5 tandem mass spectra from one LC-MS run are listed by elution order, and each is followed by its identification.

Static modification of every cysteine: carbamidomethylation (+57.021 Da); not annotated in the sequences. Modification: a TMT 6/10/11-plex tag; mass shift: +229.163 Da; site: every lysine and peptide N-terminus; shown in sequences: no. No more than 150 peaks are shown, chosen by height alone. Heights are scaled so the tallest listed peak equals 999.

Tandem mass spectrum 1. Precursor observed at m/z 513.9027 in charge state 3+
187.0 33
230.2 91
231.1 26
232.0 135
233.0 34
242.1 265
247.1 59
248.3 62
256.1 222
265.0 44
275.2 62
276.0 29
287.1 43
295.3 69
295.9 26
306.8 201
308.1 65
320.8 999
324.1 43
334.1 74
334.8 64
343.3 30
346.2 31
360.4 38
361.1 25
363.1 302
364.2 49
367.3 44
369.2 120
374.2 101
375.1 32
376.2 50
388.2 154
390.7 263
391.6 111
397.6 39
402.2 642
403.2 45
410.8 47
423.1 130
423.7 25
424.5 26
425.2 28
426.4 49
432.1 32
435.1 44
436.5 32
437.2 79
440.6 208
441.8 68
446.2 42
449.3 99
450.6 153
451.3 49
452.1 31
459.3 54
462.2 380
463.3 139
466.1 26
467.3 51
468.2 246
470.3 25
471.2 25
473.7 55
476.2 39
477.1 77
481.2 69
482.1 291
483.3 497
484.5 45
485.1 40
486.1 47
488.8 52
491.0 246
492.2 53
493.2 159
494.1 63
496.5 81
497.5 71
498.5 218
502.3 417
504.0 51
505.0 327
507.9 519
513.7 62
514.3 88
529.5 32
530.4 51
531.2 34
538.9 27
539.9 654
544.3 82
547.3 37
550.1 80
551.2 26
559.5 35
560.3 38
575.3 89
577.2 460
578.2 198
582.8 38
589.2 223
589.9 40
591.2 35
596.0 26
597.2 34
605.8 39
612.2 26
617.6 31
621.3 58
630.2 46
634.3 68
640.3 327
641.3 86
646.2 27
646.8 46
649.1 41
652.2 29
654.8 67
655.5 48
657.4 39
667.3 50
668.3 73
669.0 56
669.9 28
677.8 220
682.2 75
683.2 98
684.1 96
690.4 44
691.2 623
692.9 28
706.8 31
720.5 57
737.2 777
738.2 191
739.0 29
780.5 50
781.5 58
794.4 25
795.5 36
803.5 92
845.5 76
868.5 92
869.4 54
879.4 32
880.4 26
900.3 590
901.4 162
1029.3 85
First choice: GSHEYCDVMGR
How sure: 0.99
Cleavages seen: 10 of 10; From protein: 2-amino-3-ketobutyrate coenzyme A ligase (kbl, P0AB78)
Fragment ions: 232.0 (y2) | 256.1 (b3^2+) | 287.1 (b1) | 320.8 (b4^2+) | 363.1 (y3) | 364.2 (y3 isotope) | 369.2 (y6^2+) | 374.2 (b2) | 375.1 (b2 isotope) | 402.2 (b5^2+) | 450.6 (y7^2+) | 462.2 (y4) | 463.3 (y4 isotope) | 482.1 (b6^2+) | 483.3 (a3) | 493.2 (b3-18) | 494.1 (b3-18 isotope) | 507.9 (precursor-18^3+) | 539.9 (b7^2+) | 577.2 (y5) | 578.2 (y5 isotope) | 589.2 (b8^2+) | 640.3 (b4) | 641.3 (b4 isotope) | 683.2 (b10^2+) | 737.2 (y6) | 738.2 (y6 isotope) | 803.5 (b5) | 900.3 (y7) | 901.4 (y7 isotope) | 1029.3 (y8)

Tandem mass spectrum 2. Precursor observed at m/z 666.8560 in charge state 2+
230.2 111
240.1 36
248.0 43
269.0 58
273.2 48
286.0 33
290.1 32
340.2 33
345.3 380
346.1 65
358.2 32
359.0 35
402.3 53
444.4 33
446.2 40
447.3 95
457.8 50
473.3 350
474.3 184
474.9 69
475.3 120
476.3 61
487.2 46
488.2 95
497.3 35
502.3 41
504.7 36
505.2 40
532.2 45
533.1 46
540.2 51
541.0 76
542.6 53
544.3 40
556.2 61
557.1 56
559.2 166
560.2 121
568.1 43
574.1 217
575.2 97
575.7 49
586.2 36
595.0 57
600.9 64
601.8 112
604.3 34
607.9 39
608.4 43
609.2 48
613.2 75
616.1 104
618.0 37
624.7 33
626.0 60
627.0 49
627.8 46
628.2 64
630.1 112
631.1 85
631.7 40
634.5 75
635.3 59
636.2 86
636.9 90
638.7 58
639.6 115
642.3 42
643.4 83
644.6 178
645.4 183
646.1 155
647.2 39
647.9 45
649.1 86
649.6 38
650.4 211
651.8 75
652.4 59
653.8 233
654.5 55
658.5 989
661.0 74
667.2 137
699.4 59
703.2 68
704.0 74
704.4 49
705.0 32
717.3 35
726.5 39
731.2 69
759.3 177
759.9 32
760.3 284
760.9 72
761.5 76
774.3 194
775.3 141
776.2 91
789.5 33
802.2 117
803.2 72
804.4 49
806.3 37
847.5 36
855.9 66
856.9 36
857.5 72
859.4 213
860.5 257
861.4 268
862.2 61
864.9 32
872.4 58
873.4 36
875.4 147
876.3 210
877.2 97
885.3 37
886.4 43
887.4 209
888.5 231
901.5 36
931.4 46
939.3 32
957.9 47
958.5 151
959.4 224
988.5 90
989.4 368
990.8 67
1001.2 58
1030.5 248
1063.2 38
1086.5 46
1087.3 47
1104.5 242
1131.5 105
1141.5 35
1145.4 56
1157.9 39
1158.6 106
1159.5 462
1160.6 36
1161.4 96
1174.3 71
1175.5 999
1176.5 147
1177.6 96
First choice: DLTAEQAAER
How sure: 0.99
Cleavages seen: 8 of 9; From protein: Galactose-1-phosphate uridylyltransferase (galT, P09148)
Fragment ions: 286.0 (y2-18) | 446.2 (y4) | 556.2 (y5-18) | 559.2 (b3) | 574.1 (y5) | 575.2 (y5 isotope) | 630.1 (b4) | 703.2 (y6) | 759.3 (b5) | 774.3 (y7) | 859.4 (a6) | 875.4 (y8) | 887.4 (b6) | 958.5 (b7) | 988.5 (y9) | 1141.5 (b9-17) | 1158.6 (b9)

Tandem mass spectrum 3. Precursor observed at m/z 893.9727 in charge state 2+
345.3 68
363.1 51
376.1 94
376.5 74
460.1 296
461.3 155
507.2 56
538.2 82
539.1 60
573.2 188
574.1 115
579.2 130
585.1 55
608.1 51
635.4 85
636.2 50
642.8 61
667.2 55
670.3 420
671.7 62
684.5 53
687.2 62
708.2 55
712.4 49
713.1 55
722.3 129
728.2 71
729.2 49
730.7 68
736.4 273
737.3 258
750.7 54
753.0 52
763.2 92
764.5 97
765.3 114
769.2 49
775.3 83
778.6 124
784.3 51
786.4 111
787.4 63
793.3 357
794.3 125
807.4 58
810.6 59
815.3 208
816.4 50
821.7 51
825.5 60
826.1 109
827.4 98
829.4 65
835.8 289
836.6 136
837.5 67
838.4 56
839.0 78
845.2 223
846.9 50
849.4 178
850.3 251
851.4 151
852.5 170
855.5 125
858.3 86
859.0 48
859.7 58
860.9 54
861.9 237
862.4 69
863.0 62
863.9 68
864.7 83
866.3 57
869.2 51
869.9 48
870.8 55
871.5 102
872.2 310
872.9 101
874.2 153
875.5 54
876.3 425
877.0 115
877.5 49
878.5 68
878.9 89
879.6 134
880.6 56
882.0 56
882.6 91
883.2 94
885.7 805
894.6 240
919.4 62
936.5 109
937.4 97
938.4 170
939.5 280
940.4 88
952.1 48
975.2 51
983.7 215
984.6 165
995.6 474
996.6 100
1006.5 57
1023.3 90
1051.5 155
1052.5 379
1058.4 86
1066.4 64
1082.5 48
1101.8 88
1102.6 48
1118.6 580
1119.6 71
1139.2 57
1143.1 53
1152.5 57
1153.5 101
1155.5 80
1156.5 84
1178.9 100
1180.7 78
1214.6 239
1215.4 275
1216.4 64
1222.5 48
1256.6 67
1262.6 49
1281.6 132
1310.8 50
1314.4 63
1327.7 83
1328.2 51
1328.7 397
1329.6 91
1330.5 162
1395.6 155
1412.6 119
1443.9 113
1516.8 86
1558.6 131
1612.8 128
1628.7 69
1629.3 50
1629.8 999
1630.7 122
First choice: DDLYLSSEQMK
How sure: 0.99
Cleavages seen: 9 of 10; From protein: Ribonuclease R (rnr, P21499)
Fragment ions: 345.3 (b1) | 460.1 (b2) | 507.2 (y2) | 573.2 (b3) | 635.4 (y3) | 736.4 (b4) | 764.5 (y4) | 849.4 (b5) | 851.4 (y5) | 936.5 (b6) | 938.4 (y6) | 1051.5 (y7) | 1152.5 (b8) | 1214.6 (y8) | 1262.6 (b9-18) | 1327.7 (y9)

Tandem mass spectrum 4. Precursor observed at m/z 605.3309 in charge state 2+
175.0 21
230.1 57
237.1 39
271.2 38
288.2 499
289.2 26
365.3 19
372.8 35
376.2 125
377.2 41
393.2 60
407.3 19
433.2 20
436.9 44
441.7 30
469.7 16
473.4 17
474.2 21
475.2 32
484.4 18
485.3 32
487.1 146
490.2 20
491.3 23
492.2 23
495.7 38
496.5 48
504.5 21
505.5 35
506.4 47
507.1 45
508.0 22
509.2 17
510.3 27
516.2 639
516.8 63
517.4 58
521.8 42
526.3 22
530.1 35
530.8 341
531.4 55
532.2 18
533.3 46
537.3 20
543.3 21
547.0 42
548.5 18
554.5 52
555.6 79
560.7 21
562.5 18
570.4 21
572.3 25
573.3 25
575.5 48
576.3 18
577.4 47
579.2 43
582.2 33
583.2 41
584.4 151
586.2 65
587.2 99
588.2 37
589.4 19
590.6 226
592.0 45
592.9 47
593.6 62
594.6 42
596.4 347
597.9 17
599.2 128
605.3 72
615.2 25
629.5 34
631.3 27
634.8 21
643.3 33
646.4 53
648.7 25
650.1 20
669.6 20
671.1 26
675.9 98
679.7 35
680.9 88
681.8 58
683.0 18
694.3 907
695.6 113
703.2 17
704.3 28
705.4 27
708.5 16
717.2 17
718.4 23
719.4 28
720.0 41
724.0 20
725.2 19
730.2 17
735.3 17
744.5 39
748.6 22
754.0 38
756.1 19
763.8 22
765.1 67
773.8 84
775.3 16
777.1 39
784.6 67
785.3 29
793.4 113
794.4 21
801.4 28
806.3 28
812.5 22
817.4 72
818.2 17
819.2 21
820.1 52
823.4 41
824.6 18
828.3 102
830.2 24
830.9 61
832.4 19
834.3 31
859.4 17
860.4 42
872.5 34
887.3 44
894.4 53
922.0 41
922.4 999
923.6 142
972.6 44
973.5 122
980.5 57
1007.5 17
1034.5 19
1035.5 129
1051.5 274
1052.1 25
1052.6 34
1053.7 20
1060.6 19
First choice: YWDVELR
How sure: 0.95
Cleavages seen: 6 of 6
Fragment ions: 175.0 (y1) | 288.2 (y2) | 393.2 (b1) | 516.2 (y4) | 596.4 (precursor-18^2+) | 631.3 (y5) | 694.3 (b3) | 793.4 (b4) | 794.4 (b4 isotope) | 817.4 (y6) | 818.2 (y6 isotope) | 922.4 (b5) | 923.6 (b5 isotope) | 1035.5 (b6)

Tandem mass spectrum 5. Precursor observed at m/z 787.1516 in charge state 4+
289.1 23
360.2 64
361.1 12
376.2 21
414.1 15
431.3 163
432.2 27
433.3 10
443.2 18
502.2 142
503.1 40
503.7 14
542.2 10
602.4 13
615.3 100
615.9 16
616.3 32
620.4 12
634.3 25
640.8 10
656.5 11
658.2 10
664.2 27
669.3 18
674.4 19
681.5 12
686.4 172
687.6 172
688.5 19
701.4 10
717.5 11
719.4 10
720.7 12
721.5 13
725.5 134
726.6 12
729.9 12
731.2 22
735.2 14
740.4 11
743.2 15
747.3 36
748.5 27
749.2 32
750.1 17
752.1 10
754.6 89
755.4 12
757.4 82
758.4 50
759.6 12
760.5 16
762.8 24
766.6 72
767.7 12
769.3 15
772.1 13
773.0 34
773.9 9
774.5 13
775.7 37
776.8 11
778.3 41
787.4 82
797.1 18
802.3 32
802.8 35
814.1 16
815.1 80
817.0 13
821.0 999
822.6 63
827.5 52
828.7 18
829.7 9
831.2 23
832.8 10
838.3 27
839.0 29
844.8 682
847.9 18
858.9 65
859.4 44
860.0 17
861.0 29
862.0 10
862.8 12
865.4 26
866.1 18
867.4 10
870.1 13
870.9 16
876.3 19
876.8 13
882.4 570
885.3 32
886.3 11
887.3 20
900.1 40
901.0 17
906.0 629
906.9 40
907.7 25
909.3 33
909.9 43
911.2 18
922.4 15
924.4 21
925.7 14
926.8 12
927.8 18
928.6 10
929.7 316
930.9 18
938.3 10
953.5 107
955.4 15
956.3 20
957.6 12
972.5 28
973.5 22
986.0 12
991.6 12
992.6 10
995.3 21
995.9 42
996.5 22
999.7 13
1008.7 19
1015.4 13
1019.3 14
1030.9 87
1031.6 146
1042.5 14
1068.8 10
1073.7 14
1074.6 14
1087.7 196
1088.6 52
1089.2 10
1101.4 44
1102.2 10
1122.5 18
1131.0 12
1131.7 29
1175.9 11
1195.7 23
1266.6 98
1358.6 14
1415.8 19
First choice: TLLMDEQDHGYALTGDALSQAAIAAANR
How sure: 0.99
Cleavages seen: 10 of 27; From protein: Cytidine deaminase (cdd, Q8X648)
Fragment ions: 289.1 (y2) | 360.2 (y3) | 361.1 (y3 isotope) | 431.3 (y4) | 432.2 (y4 isotope) | 502.2 (y5) | 503.1 (y5 isotope) | 615.3 (y6) | 686.4 (y7) | 757.4 (y8) | 758.4 (y8 isotope) | 858.9 (b13^2+) | 972.5 (y10) | 1030.9 (b17^2+) | 1087.7 (b18^2+) | 1266.6 (b22^2+)

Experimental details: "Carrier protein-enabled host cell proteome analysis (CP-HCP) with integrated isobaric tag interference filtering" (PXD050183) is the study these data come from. Sample from Escherichia coli. Sample conditions: strain: DH5-alpha; material: cell lysate digest; medium: LB broth. The protease used was trypsin. How were the spectra acquired? On Orbitrap Fusion, using CID. Fragments were measured at unit resolution, so match them within 0.5 m/z.